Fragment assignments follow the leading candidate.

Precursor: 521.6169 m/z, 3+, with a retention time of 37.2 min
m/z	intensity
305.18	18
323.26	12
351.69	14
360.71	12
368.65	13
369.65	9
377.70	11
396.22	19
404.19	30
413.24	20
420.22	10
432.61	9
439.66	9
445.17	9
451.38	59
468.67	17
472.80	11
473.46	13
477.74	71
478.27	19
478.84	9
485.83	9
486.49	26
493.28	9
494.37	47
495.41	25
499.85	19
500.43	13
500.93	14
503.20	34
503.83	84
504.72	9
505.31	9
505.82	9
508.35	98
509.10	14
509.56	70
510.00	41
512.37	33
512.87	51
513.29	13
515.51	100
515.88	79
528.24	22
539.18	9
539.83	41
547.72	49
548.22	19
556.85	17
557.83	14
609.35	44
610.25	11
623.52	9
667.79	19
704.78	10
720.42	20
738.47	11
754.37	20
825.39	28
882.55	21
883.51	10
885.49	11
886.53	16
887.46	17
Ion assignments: 451.38 y1 +K(+304.21); 508.35 y2 +G; 609.35 y3 +T; 738.47 y4 +E; 754.37 b5; 377.70 b5^2+; 825.39 b6 +A; 413.24 b6^2+; 528.24 b8^2+ +ET; 556.85 b9^2+ +G; 720.42 y4-H2O; 547.72 b9-H2O^2+; 477.74 b7^2+ or y7^2+; 515.51 precursor-H2O^3+
What it could be:
1. (+304.21)-GTM(+15.99)GSAETGK(+304.21) [0.99]
Modified residues: a TMTpro tag on the N-terminus, oxidation on M3 and a TMTpro tag on K10; Elemental formula: C52[13C]14H113N13[15N]4O23S; Precursor mass error: +1.4 ppm; Bonds covered: 5 of 9; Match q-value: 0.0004; Protein: Putative lipoprotein (KY5_5303, A0A291QF37); Residues: 83-92; Precursor neutral mass: 1561.829 Da; Order not shown by the fragments: G1-S5

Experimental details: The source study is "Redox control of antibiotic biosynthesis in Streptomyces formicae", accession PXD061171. Organism(s): Streptomyces formicae. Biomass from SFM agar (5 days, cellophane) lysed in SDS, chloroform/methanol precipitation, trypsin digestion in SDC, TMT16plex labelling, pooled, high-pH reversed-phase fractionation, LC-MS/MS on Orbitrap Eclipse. Sample conditions: material: whole-cell biomass; medium: SFM agar; time: 5 days growth. The enzyme used for digestion was trypsin. Instrument: Orbitrap Eclipse, CID. Fragment masses are of low resolution, good to about 0.5 m/z.